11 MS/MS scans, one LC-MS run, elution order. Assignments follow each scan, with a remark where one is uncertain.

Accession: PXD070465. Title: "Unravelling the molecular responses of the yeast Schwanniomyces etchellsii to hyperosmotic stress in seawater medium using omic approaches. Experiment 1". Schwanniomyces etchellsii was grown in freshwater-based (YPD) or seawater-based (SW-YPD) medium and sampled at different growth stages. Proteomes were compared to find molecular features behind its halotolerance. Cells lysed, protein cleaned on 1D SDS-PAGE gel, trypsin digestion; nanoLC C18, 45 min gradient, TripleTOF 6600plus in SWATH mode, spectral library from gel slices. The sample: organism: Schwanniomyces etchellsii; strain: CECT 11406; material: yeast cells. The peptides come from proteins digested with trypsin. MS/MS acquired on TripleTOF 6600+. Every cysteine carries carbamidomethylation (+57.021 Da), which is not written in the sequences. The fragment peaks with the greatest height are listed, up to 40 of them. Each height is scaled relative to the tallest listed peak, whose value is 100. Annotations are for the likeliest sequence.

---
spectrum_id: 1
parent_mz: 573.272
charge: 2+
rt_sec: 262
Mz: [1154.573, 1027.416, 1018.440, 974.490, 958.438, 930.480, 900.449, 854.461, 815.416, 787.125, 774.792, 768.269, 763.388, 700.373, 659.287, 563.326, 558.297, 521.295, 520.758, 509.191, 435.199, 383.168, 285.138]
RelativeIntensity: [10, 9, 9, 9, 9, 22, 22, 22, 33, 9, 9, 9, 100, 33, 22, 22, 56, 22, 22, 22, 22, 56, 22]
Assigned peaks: 435.20: y4; 763.39: y8; 900.45: y9; 383.17: b4; 520.76: y11-H2O(2+)
Peptide candidates:
#1 SSAHGISAACGK	0.90
Calculated monoisotopic mass: 1144.5295 Da; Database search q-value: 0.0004

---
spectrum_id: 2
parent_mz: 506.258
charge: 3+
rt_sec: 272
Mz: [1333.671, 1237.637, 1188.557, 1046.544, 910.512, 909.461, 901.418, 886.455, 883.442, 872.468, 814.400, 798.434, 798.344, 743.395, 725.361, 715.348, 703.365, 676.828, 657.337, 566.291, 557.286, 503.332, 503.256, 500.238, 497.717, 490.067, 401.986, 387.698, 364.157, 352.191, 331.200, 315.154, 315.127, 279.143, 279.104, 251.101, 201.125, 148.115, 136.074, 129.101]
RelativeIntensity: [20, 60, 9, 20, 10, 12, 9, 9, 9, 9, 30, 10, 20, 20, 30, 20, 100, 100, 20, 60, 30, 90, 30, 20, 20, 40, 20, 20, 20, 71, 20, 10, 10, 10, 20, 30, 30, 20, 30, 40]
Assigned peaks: 331.20: y3; 703.37: y7; 352.19: y7(2+); 387.70: y8(2+); 279.14: b5(2+); 814.40: b8; 129.10: y1-H2O; 657.34: y13-H2O(2+); 725.36: b7-H2O; 676.83: b14-H2O(2+)
Peptide candidates:
#1 ANNKEVSAPSSTPSK	0.90
Calculated monoisotopic mass: 1515.7529 Da; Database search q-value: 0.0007

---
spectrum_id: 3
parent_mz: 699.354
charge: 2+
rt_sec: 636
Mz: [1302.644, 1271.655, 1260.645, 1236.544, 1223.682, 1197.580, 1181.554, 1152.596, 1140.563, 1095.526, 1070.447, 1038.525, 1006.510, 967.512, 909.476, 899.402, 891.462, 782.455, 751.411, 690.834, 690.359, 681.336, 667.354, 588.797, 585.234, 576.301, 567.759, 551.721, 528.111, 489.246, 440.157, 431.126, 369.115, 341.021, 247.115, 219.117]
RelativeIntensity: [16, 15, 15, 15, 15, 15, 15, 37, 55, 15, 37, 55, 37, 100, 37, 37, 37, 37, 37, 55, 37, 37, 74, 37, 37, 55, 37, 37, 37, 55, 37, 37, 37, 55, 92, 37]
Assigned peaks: 751.41: y7; 909.48: y9; 1038.53: y10; 576.30: y11(2+); 247.12: b2; 489.25: b4; 899.40: b8; 891.46: y9-H2O; 219.12: a2; 690.36: precursor-H2O(2+); 690.83: precursor-NH3(2+)
Peptide candidates:
#1 M[+15.9949]VLETGDHPAALK	0.90
Calculated monoisotopic mass: 1396.7021 Da; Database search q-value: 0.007

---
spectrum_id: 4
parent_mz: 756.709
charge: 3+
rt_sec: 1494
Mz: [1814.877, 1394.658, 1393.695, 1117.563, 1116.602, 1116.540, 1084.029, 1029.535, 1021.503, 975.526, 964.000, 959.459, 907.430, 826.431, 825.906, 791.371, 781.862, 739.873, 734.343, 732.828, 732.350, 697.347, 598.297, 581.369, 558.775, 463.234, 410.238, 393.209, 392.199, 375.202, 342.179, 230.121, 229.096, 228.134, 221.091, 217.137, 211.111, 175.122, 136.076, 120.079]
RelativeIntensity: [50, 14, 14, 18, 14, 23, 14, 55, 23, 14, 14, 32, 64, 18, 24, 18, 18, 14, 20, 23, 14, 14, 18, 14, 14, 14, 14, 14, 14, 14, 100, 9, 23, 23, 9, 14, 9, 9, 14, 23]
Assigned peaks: 175.12: y1; 734.34: y5; 1029.54: y8; 1116.54: y9; 558.78: y9(2+); 1393.70: y11; 697.35: y11(2+); 825.91: y14(2+); 907.43: y15(2+); 228.13: b2; 342.18: b3; 211.11: b2-NH3; 221.09: internal YG; 229.10: internal NN; 136.08: imm(Y)
Peptide candidates:
#1 INNIYGSLNYSPVVHYQMR	0.99
Calculated monoisotopic mass: 2267.1157 Da; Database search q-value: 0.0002

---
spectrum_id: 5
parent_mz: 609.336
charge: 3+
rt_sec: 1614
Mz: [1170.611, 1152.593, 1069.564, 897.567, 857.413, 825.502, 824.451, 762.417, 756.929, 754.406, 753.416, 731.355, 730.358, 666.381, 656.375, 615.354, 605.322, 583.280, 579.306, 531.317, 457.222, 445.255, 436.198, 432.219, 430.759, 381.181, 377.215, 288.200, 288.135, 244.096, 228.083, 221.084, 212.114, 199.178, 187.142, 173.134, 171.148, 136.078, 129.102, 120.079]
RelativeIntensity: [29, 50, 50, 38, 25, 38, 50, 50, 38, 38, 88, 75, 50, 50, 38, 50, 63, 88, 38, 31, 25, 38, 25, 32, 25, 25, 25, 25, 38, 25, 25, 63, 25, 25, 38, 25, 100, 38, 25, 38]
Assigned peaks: 666.38: y6; 753.42: y7; 377.22: y7(2+); 824.45: y8; 1069.56: y11; 1170.61: y12; 129.10: y1-H2O; 1152.59: y12-H2O; 762.42: y16-NH3(2+); 171.15: a2; 120.08: imm(F)
Peptide candidates:
#1 VVSSLGLTGSTASSLTAFK	0.90
Calculated monoisotopic mass: 1824.9833 Da; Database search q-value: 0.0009

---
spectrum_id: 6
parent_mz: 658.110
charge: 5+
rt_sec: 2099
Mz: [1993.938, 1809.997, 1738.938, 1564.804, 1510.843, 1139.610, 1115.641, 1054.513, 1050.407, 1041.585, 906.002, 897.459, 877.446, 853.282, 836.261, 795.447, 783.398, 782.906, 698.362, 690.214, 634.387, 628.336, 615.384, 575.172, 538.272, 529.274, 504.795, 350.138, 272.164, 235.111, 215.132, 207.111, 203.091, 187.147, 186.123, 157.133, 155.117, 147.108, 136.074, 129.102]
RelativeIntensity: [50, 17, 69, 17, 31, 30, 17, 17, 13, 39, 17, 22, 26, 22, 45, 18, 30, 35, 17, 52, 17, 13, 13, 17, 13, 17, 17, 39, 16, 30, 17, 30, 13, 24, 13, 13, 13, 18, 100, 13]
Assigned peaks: 504.80: y8(2+); 1139.61: y9; 1564.80: y13; 782.91: y13(2+); 1993.94: y17; 690.21: b6; 853.28: b7; 129.10: y1-H2O; 836.26: b7-NH3; 136.07: imm(Y)
Peptide candidates:
#1 CGNNEDYLTLLAEDNPDNVMTIFEDKKK	0.60
#2 something unlisted	0.40
Apparently also in the isolation window: YADLDQLIFQHVQAIAK, charge 3, m/z 658.35; its peaks: 350.14: b3; 1041.59: y9; 1510.84: y13; 1738.94: y15; 1810.00: y16

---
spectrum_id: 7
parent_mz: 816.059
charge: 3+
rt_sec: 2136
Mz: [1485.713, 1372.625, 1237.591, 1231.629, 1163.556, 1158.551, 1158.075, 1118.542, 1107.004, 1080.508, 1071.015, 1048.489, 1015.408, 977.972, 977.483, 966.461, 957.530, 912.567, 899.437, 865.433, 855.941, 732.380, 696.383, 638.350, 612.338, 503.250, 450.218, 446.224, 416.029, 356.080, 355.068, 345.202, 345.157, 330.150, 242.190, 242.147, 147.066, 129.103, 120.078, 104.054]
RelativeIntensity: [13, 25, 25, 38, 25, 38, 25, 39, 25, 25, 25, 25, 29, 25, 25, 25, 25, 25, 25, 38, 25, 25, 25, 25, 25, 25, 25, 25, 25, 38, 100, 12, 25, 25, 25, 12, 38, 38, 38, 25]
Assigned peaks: 450.22: y4; 966.46: y8; 855.94: y15(2+); 977.48: y17(2+); 1158.08: y20(2+); 330.15: b3; 1107.00: b19(2+); 129.10: y1-H2O; 345.16: internal ACL; 104.05: imm(M); 120.08: imm(F)
Peptide candidates:
#1 MPTYDQFLTIAQACLKDDTSK	0.90
Calculated monoisotopic mass: 2445.1556 Da; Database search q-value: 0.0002

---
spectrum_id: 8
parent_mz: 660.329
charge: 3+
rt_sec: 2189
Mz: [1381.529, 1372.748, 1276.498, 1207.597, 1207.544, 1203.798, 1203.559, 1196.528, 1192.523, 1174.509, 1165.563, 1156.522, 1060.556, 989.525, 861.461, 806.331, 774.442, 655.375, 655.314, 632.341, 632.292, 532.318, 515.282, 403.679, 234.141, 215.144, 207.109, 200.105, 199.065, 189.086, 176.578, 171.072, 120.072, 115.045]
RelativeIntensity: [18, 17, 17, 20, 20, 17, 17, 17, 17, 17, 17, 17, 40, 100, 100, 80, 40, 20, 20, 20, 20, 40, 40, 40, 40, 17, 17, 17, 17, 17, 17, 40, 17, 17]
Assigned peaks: 234.14: y2; 532.32: y5; 774.44: y7; 861.46: y8; 989.53: y9; 1060.56: y10; 1372.75: y13; 806.33: b8; 515.28: y5-NH3; 189.09: a2; 200.11: internal QA
Peptide candidates:
#1 DTAGFDQALAQSLEALNSK	0.90
Calculated monoisotopic mass: 1977.9643 Da; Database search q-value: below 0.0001

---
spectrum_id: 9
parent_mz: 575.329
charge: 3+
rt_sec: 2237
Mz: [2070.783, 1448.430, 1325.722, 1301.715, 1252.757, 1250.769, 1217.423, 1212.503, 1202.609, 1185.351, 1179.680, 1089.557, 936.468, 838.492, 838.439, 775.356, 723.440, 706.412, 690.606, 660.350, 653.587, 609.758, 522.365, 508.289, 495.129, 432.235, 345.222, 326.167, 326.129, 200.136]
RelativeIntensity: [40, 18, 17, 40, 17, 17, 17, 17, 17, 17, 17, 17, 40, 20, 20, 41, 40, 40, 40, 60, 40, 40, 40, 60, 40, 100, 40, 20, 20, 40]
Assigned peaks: 432.24: y3; 660.35: y5; 1202.61: y10; 522.37: b5; 1179.68: b11
Peptide candidates:
#1 LIPVVISNLDDIAWR	0.90
Calculated monoisotopic mass: 1722.9669 Da; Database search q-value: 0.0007

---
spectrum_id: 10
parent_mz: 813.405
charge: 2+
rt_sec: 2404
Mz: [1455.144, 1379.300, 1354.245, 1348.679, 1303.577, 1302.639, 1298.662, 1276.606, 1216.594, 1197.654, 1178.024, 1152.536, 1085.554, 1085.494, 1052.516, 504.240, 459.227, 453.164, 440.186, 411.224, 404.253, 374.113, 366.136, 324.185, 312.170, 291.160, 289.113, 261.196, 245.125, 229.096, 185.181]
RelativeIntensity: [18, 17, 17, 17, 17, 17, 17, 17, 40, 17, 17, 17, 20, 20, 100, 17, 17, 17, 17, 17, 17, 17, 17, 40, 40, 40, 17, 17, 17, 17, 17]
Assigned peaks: 404.25: y4; 1052.52: y10; 1302.64: y12; 411.22: b4; 453.16: internal SYDS
Peptide candidates:
#1 [-17.0265]-QLVSYDSFDAILSGK	0.90
Calculated monoisotopic mass: 1624.7985 Da; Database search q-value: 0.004

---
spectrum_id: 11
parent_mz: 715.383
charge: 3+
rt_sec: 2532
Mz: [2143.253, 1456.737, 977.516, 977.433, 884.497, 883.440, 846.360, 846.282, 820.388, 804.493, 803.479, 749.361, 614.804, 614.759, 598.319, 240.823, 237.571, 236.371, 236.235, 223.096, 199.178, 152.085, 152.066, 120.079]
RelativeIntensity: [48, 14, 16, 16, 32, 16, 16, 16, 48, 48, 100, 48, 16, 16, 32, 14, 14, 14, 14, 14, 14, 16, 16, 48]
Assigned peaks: 803.48: y7; 749.36: b6; 820.39: b7; 614.80: b10(2+); 120.08: imm(F)
Peptide candidates:
#1 HSTFLYAFNFLPAVITFR	0.60
#2 something unlisted	0.40